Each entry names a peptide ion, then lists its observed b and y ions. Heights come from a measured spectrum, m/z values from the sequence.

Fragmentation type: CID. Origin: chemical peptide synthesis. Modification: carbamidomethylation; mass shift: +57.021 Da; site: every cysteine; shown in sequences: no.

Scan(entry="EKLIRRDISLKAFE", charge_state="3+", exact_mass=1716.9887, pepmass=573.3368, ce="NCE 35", mz_values=np.array([242.66, 295.13, 366.17, 371.23, 398.76, 456.27, 484.31, 494.26, 512.82, 539.80, 556.33, 607.34, 612.87, 617.85, 640.41, 674.39, 676.92, 694.38, 712.44, 730.93, 785.98, 794.98, 796.52, 807.46, 911.54, 922.49]), intensity_values=np.array([21, 146, 21, 42, 83, 458, 146, 104, 83, 52, 166, 31, 156, 10, 31, 31, 999, 166, 489, 73, 468, 83, 177, 177, 10, 10]), ann=["b4(2+)", "y2", "y3", "b3", "b6(2+)", "b7(2+)", "b4", "y4", "b8(2+)", "y9(2+)", "b9(2+)", "y5", "b10(2+)", "y10(2+)", "b5", "y11(2+)", "b11(2+)", "y6", "b12(2+)", "y12(2+)", "b13(2+)", "y13(2+)", "b6", "y7", "b7", "y8"])

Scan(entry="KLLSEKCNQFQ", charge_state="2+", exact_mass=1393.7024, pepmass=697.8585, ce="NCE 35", mz_values=np.array([242.19, 286.18, 294.14, 355.27, 412.69, 422.20, 430.24, 442.30, 477.21, 487.26, 520.73, 536.25, 551.29, 571.34, 577.27, 624.82, 633.81, 824.37, 859.47, 953.41, 973.51, 1040.45, 1101.57, 1153.53, 1248.64, 1266.61]), intensity_values=np.array([40, 10, 70, 130, 30, 30, 20, 50, 10, 50, 20, 50, 120, 190, 30, 999, 150, 130, 20, 60, 130, 200, 150, 200, 230, 130]), ann=["b2", "b5(2+)", "y2", "b3", "y6(2+)", "y3", "b7(2+)", "b4", "y7(2+)", "b8(2+)", "y8(2+)", "y4", "b9(2+)", "b5", "y9(2+)", "b10(2+)", "y10(2+)", "y6", "b7", "y7", "b8", "y8", "b9", "y9", "b10", "y10"])

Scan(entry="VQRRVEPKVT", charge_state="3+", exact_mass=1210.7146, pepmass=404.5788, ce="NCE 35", mz_values=np.array([120.07, 219.13, 270.67, 320.21, 336.70, 384.24, 384.73, 433.25, 444.28, 497.30, 540.34, 546.84, 556.83, 768.45]), intensity_values=np.array([40, 70, 50, 20, 20, 450, 460, 60, 60, 999, 10, 400, 80, 10]), ann=["y1", "y2", "b4(2+)", "b5(2+)", "y6(2+)", "b3", "b6(2+)", "b7(2+)", "y4", "b8(2+)", "b4", "b9(2+)", "y9(2+)", "b6"])

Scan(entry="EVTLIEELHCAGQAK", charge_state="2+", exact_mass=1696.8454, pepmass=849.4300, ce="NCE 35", mz_values=np.array([330.17, 346.21, 386.18, 403.23, 442.72, 443.25, 474.27, 507.25, 532.78, 556.33, 571.77, 612.80, 628.31, 634.30, 648.32, 676.83, 685.38, 735.37, 740.86, 771.36, 776.38, 784.91, 814.42, 884.44, 927.50, 1013.48, 1064.56, 1142.53, 1224.59, 1255.61, 1295.63, 1352.65, 1368.69, 1469.74, 1480.71, 1551.75]), intensity_values=np.array([60, 30, 20, 130, 10, 120, 130, 30, 20, 110, 20, 20, 90, 549, 30, 50, 350, 629, 40, 909, 90, 100, 210, 400, 110, 470, 280, 999, 120, 400, 170, 80, 60, 60, 170, 160]), ann=["b3", "y3", "y7(2+)", "y4", "y8(2+)", "b4", "y5", "y9(2+)", "b9(2+)", "b5", "y10(2+)", "b10(2+)", "y11(2+)", "y6", "b11(2+)", "b12(2+)", "b6", "y13(2+)", "b13(2+)", "y7", "b14(2+)", "y14(2+)", "b7", "y8", "b8", "y9", "b9", "y10", "b10", "y11", "b11", "b12", "y12", "y13", "b13", "b14"])

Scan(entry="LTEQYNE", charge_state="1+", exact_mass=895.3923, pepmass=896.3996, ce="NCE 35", mz_values=np.array([262.10, 344.18, 425.17, 472.24, 553.23, 635.30, 682.27, 749.35, 783.32]), intensity_values=np.array([20, 40, 110, 420, 270, 999, 130, 739, 40]), ann=["y2", "b3", "y3", "b4", "y4", "b5", "y5", "b6", "y6"])

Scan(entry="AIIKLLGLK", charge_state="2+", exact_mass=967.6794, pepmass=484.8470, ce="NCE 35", mz_values=np.array([147.11, 185.13, 260.20, 298.21, 317.22, 336.24, 355.25, 392.79, 426.31, 430.30, 449.33, 539.39, 543.39, 652.48, 671.48, 709.50, 784.57, 822.58]), intensity_values=np.array([50, 200, 20, 60, 160, 30, 20, 999, 30, 150, 190, 80, 519, 120, 669, 70, 939, 230]), ann=["y1", "b2", "y2", "b3", "y3", "y6(2+)", "b7(2+)", "y7(2+)", "b4", "y4", "y8(2+)", "b5", "y5", "b6", "y6", "b7", "y7", "b8"])

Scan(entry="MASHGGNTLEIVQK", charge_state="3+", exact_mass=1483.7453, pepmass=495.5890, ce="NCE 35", mz_values=np.array([203.08, 244.17, 275.17, 308.69, 328.13, 365.23, 374.24, 378.66, 415.75, 427.18, 435.20, 484.20, 487.32, 499.72, 556.26, 598.33, 605.80, 616.37, 641.84, 655.26, 669.83, 677.36, 729.45, 756.31, 869.39, 998.44]), intensity_values=np.array([20, 10, 30, 20, 20, 90, 100, 100, 20, 280, 170, 250, 220, 10, 80, 40, 50, 999, 90, 50, 70, 230, 110, 170, 30, 20]), ann=["b2", "y4(2+)", "y2", "y5(2+)", "b7(2+)", "y6(2+)", "y3", "b8(2+)", "y7(2+)", "b4", "b9(2+)", "b5", "y4", "b10(2+)", "b11(2+)", "y11(2+)", "b12(2+)", "y5", "y12(2+)", "b7", "b13(2+)", "y13(2+)", "y6", "b8", "b9", "b10"])

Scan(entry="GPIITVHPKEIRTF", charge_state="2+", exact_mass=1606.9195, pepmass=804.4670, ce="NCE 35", mz_values=np.array([268.17, 359.72, 381.25, 423.24, 445.76, 472.29, 482.30, 514.29, 536.32, 536.81, 563.82, 581.37, 593.35, 614.35, 665.36, 670.89, 718.42, 721.93, 727.43, 775.96, 793.46, 890.51, 943.57, 1027.57, 1072.61, 1126.64, 1185.70, 1227.68, 1340.77]), intensity_values=np.array([59, 29, 59, 59, 29, 44, 44, 44, 309, 88, 73, 88, 59, 147, 88, 338, 441, 250, 59, 162, 15, 999, 29, 808, 191, 264, 29, 250, 44]), ann=["b3", "b7(2+)", "b4", "y3", "y7(2+)", "b9(2+)", "b5", "y8(2+)", "y4", "b10(2+)", "y9(2+)", "b6", "b11(2+)", "y10(2+)", "y5", "y11(2+)", "b7", "b13(2+)", "y12(2+)", "y13(2+)", "y6", "y7", "b9", "y8", "b10", "y9", "b11", "y10", "y11"])

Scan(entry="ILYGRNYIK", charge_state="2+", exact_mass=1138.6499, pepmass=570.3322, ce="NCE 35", mz_values=np.array([227.18, 260.20, 375.72, 423.26, 440.74, 457.25, 497.28, 513.79, 537.30, 603.36, 693.40, 717.40, 750.43, 880.47, 913.49, 993.55, 1026.57]), intensity_values=np.array([230, 60, 20, 40, 170, 999, 40, 739, 90, 30, 40, 80, 370, 480, 999, 949, 60]), ann=["b2", "y2", "y6(2+)", "y3", "b7(2+)", "y7(2+)", "b8(2+)", "y8(2+)", "y4", "b5", "y5", "b6", "y6", "b7", "y7", "b8", "y8"])

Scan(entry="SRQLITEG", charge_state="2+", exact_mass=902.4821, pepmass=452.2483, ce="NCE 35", mz_values=np.array([205.08, 244.14, 306.13, 350.21, 372.20, 414.73, 419.21, 485.28, 532.30, 598.37, 660.36, 699.41]), intensity_values=np.array([100, 20, 589, 40, 50, 999, 110, 140, 20, 899, 40, 350]), ann=["y2", "b2", "y3", "b6(2+)", "b3", "b7(2+)", "y4", "b4", "y5", "b5", "y6", "b6"])

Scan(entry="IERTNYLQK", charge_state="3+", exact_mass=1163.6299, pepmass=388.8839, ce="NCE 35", mz_values=np.array([147.11, 243.13, 275.17, 276.16, 307.67, 445.74, 461.76, 500.28, 526.28, 551.32, 614.33, 777.39]), intensity_values=np.array([20, 50, 20, 30, 30, 10, 410, 10, 999, 60, 30, 30]), ann=["y1", "b2", "y2", "y4(2+)", "b5(2+)", "b7(2+)", "y7(2+)", "b4", "y8(2+)", "y4", "b5", "b6"])

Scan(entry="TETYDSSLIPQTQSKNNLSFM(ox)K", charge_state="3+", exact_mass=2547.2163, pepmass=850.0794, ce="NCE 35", mz_values=np.array([332.15, 528.25, 542.78, 610.24, 657.33, 697.27, 755.38, 769.89, 784.30, 826.43, 882.97, 897.38, 926.49, 970.00, 1010.47, 1027.51, 1054.51, 1109.05, 1128.04, 1159.57]), intensity_values=np.array([10, 20, 10, 30, 20, 20, 20, 999, 20, 320, 160, 40, 160, 270, 110, 320, 40, 260, 20, 569]), ann=["b3", "y4", "y9(2+)", "b5", "y11(2+)", "b6", "y6", "y13(2+)", "b7", "y14(2+)", "y15(2+)", "b8", "y16(2+)", "y17(2+)", "b9", "y18(2+)", "b19(2+)", "y19(2+)", "b20(2+)", "y20(2+)"])

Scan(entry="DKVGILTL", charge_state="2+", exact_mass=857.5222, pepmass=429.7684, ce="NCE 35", mz_values=np.array([132.10, 233.15, 244.13, 343.20, 346.23, 364.22, 400.22, 459.32, 513.30, 516.34, 615.41, 626.39, 727.43]), intensity_values=np.array([70, 300, 220, 110, 849, 140, 50, 30, 999, 120, 539, 360, 400]), ann=["y1", "y2", "b2", "b3", "y3", "b7(2+)", "b4", "y4", "b5", "y5", "y6", "b6", "b7"])